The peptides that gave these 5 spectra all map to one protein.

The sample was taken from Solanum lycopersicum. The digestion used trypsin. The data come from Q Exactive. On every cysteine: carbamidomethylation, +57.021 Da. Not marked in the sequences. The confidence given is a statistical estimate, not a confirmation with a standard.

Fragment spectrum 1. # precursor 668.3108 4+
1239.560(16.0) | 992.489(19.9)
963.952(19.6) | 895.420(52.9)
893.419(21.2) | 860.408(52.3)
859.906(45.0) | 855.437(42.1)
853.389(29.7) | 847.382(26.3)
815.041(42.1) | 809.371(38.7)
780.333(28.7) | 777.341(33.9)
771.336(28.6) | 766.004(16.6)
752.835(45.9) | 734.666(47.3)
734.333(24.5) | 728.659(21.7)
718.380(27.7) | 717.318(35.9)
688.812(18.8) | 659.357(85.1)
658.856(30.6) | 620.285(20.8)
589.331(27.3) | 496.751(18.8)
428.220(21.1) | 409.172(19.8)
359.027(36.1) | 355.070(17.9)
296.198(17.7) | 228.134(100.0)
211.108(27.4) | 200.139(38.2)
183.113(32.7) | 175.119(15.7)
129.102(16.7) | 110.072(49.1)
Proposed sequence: LNIECNHATLAGHSCHHELETAR
Probability correct: 99%
Peak labels:
1239.560(16.0) y10 | 992.489(19.9) y8
963.952(19.6) y17^2+ | 895.420(52.9) y16^2+
893.419(21.2) unknown | 860.408(52.3) y15^2+ 13C
859.906(45.0) y15^2+ | 855.437(42.1) y7
853.389(29.7) unknown | 847.382(26.3) unknown
815.041(42.1) y21^3+ | 809.371(38.7) y14^2+
780.333(28.7) unknown | 777.341(33.9) y20^3+
771.336(28.6) unknown | 766.004(16.6) unknown
752.835(45.9) y13^2+ | 734.666(47.3) y19^3+ 13C
734.333(24.5) y19^3+ | 728.659(21.7) unknown
718.380(27.7) y6 | 717.318(35.9) y12^2+
688.812(18.8) y11^2+ | 659.357(85.1) unknown
658.856(30.6) unknown | 620.285(20.8) y10^2+
589.331(27.3) y5 | 496.751(18.8) y8^2+
428.220(21.1) y7^2+ | 409.172(19.8) unknown
359.027(36.1) unknown | 355.070(17.9) unknown
296.198(17.7) unknown | 228.134(100.0) b2
211.108(27.4) b2-17 | 200.139(38.2) a2
183.113(32.7) unknown | 175.119(15.7) y1
129.102(16.7) unknown | 110.072(49.1) immonium H

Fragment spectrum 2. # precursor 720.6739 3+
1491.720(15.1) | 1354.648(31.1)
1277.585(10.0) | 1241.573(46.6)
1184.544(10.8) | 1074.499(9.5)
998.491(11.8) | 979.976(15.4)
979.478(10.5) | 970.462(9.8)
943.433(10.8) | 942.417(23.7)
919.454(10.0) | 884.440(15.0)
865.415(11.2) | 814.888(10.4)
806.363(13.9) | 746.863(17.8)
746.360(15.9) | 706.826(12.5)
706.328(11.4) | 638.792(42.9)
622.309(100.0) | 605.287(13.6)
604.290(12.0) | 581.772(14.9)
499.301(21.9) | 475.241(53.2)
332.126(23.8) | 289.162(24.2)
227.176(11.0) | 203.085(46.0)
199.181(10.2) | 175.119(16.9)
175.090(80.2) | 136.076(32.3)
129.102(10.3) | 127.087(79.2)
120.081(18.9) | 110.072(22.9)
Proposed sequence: AMEVTHHLGGENYVFWGGR
Probability correct: 99%
Peak labels:
1491.720(15.1) y13 | 1354.648(31.1) y12
1277.585(10.0) unknown | 1241.573(46.6) y11
1184.544(10.8) y10 | 1074.499(9.5) unknown
998.491(11.8) y8 | 979.976(15.4) y17^2+ 13C
979.478(10.5) y17^2+ | 970.462(9.8) y17-18^2+
943.433(10.8) unknown | 942.417(23.7) unknown
919.454(10.0) b8 | 884.440(15.0) y7
865.415(11.2) y15^2+ | 814.888(10.4) y14^2+
806.363(13.9) b7 | 746.863(17.8) y13^2+ 13C
746.360(15.9) y13^2+ | 706.826(12.5) unknown
706.328(11.4) unknown | 638.792(42.9) b12^2+
622.309(100.0) y5 | 605.287(13.6) y5-17
604.290(12.0) unknown | 581.772(14.9) b11^2+
499.301(21.9) unknown | 475.241(53.2) y4
332.126(23.8) b3 | 289.162(24.2) y3
227.176(11.0) unknown | 203.085(46.0) b2
199.181(10.2) unknown | 175.119(16.9) y1
175.090(80.2) a2 | 136.076(32.3) immonium Y
129.102(10.3) unknown | 127.087(79.2) unknown
120.081(18.9) immonium F | 110.072(22.9) immonium H

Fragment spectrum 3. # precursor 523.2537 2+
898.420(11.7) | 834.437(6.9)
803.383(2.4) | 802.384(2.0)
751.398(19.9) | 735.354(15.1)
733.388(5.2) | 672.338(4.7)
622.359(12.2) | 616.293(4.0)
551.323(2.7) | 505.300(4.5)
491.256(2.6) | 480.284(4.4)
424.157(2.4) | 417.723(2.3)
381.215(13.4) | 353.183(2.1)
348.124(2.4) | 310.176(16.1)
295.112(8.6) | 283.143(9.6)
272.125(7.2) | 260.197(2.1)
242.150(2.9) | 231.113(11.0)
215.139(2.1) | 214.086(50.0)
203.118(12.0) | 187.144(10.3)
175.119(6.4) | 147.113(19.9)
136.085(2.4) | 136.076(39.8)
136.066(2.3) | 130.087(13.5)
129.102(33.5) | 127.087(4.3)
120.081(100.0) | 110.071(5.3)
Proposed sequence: FM[Oxidation]EAAVAYK
Probability correct: 99%
Peak labels:
898.420(11.7) y8 | 834.437(6.9) y8-64
803.383(2.4) unknown | 802.384(2.0) unknown
751.398(19.9) y7 | 735.354(15.1) unknown
733.388(5.2) y7-18 | 672.338(4.7) b7-64
622.359(12.2) y6 | 616.293(4.0) unknown
551.323(2.7) y5 | 505.300(4.5) unknown
491.256(2.6) p-64^2+ | 480.284(4.4) y4
424.157(2.4) b3 | 417.723(2.3) unknown
381.215(13.4) y3 | 353.183(2.1) unknown
348.124(2.4) int M[Oxidation]EA | 310.176(16.1) y2
295.112(8.6) b2 | 283.143(9.6) unknown
272.125(7.2) int EAA | 260.197(2.1) unknown
242.150(2.9) int AAV | 231.113(11.0) b2-64
215.139(2.1) unknown | 214.086(50.0) unknown
203.118(12.0) unknown | 187.144(10.3) unknown
175.119(6.4) unknown | 147.113(19.9) y1
136.085(2.4) unknown | 136.076(39.8) immonium Y
136.066(2.3) unknown | 130.087(13.5) y1-17
129.102(33.5) y1-18 | 127.087(4.3) unknown
120.081(100.0) immonium F | 110.071(5.3) unknown

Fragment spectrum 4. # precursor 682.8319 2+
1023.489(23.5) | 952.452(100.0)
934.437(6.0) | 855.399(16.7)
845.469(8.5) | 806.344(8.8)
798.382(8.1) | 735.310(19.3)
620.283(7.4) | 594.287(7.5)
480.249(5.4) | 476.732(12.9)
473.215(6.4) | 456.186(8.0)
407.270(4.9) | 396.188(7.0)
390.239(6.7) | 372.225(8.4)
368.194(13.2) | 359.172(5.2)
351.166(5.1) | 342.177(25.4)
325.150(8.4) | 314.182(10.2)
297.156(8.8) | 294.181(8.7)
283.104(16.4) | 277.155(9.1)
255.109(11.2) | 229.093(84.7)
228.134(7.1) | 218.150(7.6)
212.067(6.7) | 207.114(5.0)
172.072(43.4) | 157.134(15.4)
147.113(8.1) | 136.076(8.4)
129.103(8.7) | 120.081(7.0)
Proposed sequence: NGGLAPGGFNFDAK
Probability correct: 99%
Peak labels:
1023.489(23.5) y10 | 952.452(100.0) y9
934.437(6.0) y9-18 | 855.399(16.7) y8
845.469(8.5) unknown | 806.344(8.8) unknown
798.382(8.1) y7 | 735.310(19.3) unknown
620.283(7.4) int PGGFNF | 594.287(7.5) y5
480.249(5.4) y4 | 476.732(12.9) y9^2+
473.215(6.4) int PGGFN | 456.186(8.0) unknown
407.270(4.9) unknown | 396.188(7.0) b5-17
390.239(6.7) unknown | 372.225(8.4) unknown
368.194(13.2) unknown | 359.172(5.2) int PGGF
351.166(5.1) unknown | 342.177(25.4) b4
325.150(8.4) b4-17 | 314.182(10.2) a4
297.156(8.8) unknown | 294.181(8.7) unknown
283.104(16.4) unknown | 277.155(9.1) unknown
255.109(11.2) unknown | 229.093(84.7) b3
228.134(7.1) int GGL | 218.150(7.6) y2
212.067(6.7) b3-17 | 207.114(5.0) unknown
172.072(43.4) b2 | 157.134(15.4) unknown
147.113(8.1) y1 | 136.076(8.4) unknown
129.103(8.7) y1-18 | 120.081(7.0) immonium F

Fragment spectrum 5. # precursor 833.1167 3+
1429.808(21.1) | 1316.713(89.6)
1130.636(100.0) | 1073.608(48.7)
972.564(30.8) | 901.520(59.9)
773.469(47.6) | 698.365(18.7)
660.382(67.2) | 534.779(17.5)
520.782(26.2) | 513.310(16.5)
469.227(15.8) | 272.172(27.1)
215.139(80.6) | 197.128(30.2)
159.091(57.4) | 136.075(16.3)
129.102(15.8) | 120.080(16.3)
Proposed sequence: ELQGDKFHLLWGTAQLFLQPR
Probability correct: 99%
Peak labels:
1429.808(21.1) y12 | 1316.713(89.6) y11
1130.636(100.0) y10 | 1073.608(48.7) y9
972.564(30.8) y8 | 901.520(59.9) y7
773.469(47.6) y6 | 698.365(18.7) unknown
660.382(67.2) y5 | 534.779(17.5) b9^2+
520.782(26.2) unknown | 513.310(16.5) y4
469.227(15.8) b8-18^2+ | 272.172(27.1) y2
215.139(80.6) a2 | 197.128(30.2) unknown
159.091(57.4) immonium W | 136.075(16.3) unknown
129.102(15.8) unknown | 120.080(16.3) immonium F

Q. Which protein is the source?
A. Xylose isomerase (A0A3Q7H3B4).

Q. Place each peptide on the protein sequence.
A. ELQGDKFHLLWGTAQLFLQPR (174-194), AMEVTHHLGGENYVFWGGR (218-236), FMEAAVAYK (257-265), LNIECNHATLAGHSCHHELETAR (310-332), NGGLAPGGFNFDAK (373-386).

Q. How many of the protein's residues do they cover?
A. 86 out of 488 residues (18%).